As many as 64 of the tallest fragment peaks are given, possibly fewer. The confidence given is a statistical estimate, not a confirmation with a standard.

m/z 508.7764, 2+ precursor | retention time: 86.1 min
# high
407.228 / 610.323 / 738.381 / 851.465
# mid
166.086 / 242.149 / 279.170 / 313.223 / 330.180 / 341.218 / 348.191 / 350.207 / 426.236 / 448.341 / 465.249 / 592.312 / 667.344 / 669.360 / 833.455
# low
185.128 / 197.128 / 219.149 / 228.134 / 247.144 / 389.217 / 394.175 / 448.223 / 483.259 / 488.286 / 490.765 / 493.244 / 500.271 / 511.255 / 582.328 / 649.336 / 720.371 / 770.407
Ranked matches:
#1 VFTYVGALF (confidence 99%)
Formula: C52H73N9O12
Bonds covered: 7 of 8
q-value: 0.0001
Species: Homo sapiens
Stretches of unproven order: V1-F2
Fragment ions: 166.086 [y1] | 279.170 [y2] | 350.207 [y3] | 407.228 [y4] | 669.360 [y6] | 770.407 [y7] | 247.144 [b2] | 348.191 [b3] | 511.255 [b4] | 610.323 [b5] | 667.344 [b6] | 738.381 [b7] | 851.465 [b8] | 389.217 [y4-H2O] | 330.180 [b3-H2O] | 493.244 [b4-H2O] | 592.312 [b5-H2O] | 649.336 [b6-H2O] | 720.371 [b7-H2O] | 833.455 [b8-H2O] | 219.149 [a2] | 483.259 [a4] | 582.328 [a5] | 185.128 [int. AL] | 228.134 [int. VGA] | 242.149 [int. GAL] | 341.218 [int. VGAL]

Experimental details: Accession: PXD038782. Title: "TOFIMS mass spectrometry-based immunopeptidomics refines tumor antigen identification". The biological material was derived from Homo sapiens. Recorded for this sample: extract: HLA ligand immunoaffinity purification; method: Orbitrap Fusion Lumos DDA. Keep in mind that nobody digested this sample with a protease before measuring it. Fragmentation technique: CID.